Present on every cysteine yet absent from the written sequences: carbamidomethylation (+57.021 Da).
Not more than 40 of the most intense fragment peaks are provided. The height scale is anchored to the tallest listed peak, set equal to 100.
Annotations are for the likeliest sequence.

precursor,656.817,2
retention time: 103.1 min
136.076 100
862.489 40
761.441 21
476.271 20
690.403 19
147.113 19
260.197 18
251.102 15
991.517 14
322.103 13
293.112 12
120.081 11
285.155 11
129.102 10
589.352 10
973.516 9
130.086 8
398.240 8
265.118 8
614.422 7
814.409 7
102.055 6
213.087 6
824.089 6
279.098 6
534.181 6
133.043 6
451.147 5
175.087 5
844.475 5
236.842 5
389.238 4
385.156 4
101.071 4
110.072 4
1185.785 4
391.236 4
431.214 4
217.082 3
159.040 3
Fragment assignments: 147.113 y1 +K, 260.197 y2 +I, 389.238 y3 +E, 476.271 y4 +S, 589.352 y5 +L, 690.403 y6 +T, 761.441 y7 +A, 862.489 y8 +T, 159.040 b1 +(+43.01)-D, 322.103 b2 +Y, 451.147 b3 +E, 129.102 y1-H2O, 130.086 y1-NH3, 844.475 y8-H2O, 973.516 y9-H2O, 534.181 b4-H2O, 217.082 internal SE, 265.118 internal YE-CO, 293.112 internal YE, 431.214 internal TLSE, 102.055 imm(E), 136.076 imm(Y)
Plausible peptides:
1) (+43.01)-DYETATLSEIK, 85%
Modifications: carbamylation on the N-terminus | Matched intensity: 73% | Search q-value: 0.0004 | Protein match: Alpha-actinin-1 (Actn1, Q9Z1P2) | Protein positions: 421-431 | Taxon: Rattus norvegicus | Precursor neutral mass: 1311.619 Da

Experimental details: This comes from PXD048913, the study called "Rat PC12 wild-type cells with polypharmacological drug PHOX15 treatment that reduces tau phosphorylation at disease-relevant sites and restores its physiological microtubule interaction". The sample analysed here came from Rattus norvegicus. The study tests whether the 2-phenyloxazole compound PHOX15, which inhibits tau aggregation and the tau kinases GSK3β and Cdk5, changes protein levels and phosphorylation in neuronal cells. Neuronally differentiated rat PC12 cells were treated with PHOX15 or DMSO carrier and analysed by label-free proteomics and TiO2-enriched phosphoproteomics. The proteins were cleaved with trypsin. Instrument | Q Exactive.